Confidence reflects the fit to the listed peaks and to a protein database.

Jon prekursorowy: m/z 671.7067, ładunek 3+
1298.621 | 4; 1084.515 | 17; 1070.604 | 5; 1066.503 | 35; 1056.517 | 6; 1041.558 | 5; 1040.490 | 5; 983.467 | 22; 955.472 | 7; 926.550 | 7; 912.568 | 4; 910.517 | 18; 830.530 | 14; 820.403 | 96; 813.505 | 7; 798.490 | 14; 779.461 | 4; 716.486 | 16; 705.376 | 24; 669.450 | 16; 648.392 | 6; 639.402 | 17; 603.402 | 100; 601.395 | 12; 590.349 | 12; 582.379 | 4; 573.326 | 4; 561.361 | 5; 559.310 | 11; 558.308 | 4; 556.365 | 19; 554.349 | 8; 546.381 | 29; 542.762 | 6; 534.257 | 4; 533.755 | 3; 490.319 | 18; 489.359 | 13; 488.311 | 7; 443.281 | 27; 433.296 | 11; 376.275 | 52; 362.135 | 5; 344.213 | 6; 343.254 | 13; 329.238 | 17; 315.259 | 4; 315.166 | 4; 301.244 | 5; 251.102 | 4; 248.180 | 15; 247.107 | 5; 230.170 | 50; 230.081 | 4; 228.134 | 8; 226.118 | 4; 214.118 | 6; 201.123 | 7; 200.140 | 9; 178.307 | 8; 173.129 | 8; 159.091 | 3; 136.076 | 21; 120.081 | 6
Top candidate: [+229.1629]-VNFDDYTVNLGGLK[+229.1629] (0.99)
Modified residues: a TMT 6/10/11-plex tag on the N-terminus and a TMT 6/10/11-plex tag on K14
Molecular formula: C86[13C]8H147N19[15N]2O27
Theoretical neutral mass: 2012.0984 Da
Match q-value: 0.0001
Source protein: Glutamine--fructose-6-phosphate aminotransferase [isomerizing] 1 (Gfpt1, P47856)
Protein positions: 360-373
Organism: Mus musculus
Order not fixed by the main ion series: none
Peak annotations:
y1 +K[+229.1629]	376.275
y2 +L	489.359
y3 +G	546.381
y4 +G	603.402
y5 +L	716.486
y6 +N	830.530
b1 +[+229.1629]-V	329.238
b2 +N	443.281
b3 +F	590.349
b4 +D	705.376
b5 +D	820.403
b6 +Y	983.467
b7 +T	1084.515
y6-NH3	813.505
y7-NH3	912.568
b3-NH3	573.326
b7-H2O	1066.503
a1	301.244
a6	955.472
a7	1056.517
internal-TV-CO	173.129
internal-NL-CO	200.140
internal-TV	201.123
internal-VN	214.118
internal-NL	228.134
internal-TVN	315.166
Imm-F	120.081
Imm-Y	136.076
cleaved tag	230.170

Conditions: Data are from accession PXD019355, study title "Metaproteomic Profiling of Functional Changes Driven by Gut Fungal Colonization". Sampled organism(s): Mus musculus. Cleavage enzyme: trypsin. Tandem mass spectra were obtained on Orbitrap Fusion Lumos by means of HCD fragmentation.